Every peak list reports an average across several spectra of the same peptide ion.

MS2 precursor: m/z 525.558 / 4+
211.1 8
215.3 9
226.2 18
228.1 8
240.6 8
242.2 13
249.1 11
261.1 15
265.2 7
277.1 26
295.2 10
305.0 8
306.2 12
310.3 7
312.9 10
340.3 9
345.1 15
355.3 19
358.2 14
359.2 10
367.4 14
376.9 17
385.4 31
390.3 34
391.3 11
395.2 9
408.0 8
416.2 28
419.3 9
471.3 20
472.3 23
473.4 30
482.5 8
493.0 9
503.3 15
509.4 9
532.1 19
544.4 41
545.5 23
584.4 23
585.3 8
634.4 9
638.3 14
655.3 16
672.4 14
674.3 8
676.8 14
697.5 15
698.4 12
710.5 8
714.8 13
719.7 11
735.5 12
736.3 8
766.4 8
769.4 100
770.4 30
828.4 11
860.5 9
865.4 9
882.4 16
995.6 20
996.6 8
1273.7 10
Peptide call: LIYLMPPYIILPQQLQR [firm]
Modified residues: none
Molecular formula: C101H163N23O23S
Share of listed intensity explained: 40%
Cleavages seen: 10 of 16
Protein: Adenosylmethionine-8-amino-7-oxononanoate aminotransferase (bioA, P12995)
Taxon: Escherichia coli
Residues whose order the peaks leave open: L1-Y3, Y8-I9, L15-R17
Assignments:
211.1 8 ?
215.3 9 ?
226.2 18 ?
228.1 8 ?
240.6 8 ?
242.2 13 ?
249.1 11 ?
261.1 15 ?
265.2 7 ?
277.1 26 ?
295.2 10 ?
305.0 8 ?
306.2 12 ?
310.3 7 ?
312.9 10 ?
340.3 9 ?
345.1 15 ?
355.3 19 ?
358.2 14 ?
359.2 10 ?
367.4 14 ?
376.9 17 ?
385.4 31 y6(2+)
390.3 34 b3
391.3 11 b3 13C
395.2 9 ?
408.0 8 ?
416.2 28 y3
419.3 9 ?
471.3 20 ?
472.3 23 ?
473.4 30 ?
482.5 8 ?
493.0 9 ?
503.3 15 b4
509.4 9 ?
532.1 19 ?
544.4 41 y4
545.5 23 ?
584.4 23 ?
585.3 8 ?
634.4 9 b5
638.3 14 ?
655.3 16 y5-17
672.4 14 y5
674.3 8 ?
676.8 14 ?
697.5 15 ?
698.4 12 ?
710.5 8 ?
714.8 13 b12(2+)
719.7 11 ?
735.5 12 ?
736.3 8 ?
766.4 8 ?
769.4 100 y6
770.4 30 y6 13C
828.4 11 b7
860.5 9 ?
865.4 9 ?
882.4 16 y7
995.6 20 y8
996.6 8 y8 13C
1273.7 10 ?

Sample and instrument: In terms of species, the sample is from Escherichia coli. Note that fragmentation was by HCD. Fragment m/z values are accurate only to about 0.5.